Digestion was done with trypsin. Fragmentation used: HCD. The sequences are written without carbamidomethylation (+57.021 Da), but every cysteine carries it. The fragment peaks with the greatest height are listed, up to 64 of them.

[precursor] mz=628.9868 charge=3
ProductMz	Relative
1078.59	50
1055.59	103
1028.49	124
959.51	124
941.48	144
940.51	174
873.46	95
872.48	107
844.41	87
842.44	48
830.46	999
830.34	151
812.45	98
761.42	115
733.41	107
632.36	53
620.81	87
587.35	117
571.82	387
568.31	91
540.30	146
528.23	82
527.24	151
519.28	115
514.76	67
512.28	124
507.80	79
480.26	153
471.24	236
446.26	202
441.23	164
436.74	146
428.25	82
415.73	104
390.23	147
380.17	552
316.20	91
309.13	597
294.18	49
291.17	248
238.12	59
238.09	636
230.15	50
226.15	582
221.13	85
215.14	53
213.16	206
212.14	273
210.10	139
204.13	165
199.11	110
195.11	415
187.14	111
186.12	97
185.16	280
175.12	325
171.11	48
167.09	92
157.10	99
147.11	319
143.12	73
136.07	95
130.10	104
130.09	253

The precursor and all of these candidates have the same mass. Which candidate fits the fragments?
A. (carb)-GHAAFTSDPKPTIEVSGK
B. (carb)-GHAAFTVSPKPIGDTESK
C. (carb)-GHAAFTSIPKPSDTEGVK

Choose A, (carb)-GHAAFTSDPKPTIEVSGK. Matched b and y ions by option: 15 for A, 5 for B and 5 for C.

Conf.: 0.99
Ions assigned:
130.09  y1-NH3
147.11  y1
171.11  int PT-CO
186.12  y2-H2O
187.14  int TI-CO
199.11  int PT
204.13  y2
210.10  a2
215.14  int TI
226.15  int PK
238.09  b2
291.17  y3
309.13  b3
380.17  b4
390.23  y4
415.73  y8^2
441.23  int PTIE
519.28  y5
527.24  b5
540.30  int PTIEV
620.81  y12-NH3^2
632.36  y6
733.41  y7
812.45  y8-H2O
830.34  b8
830.46  y8
1055.59  y10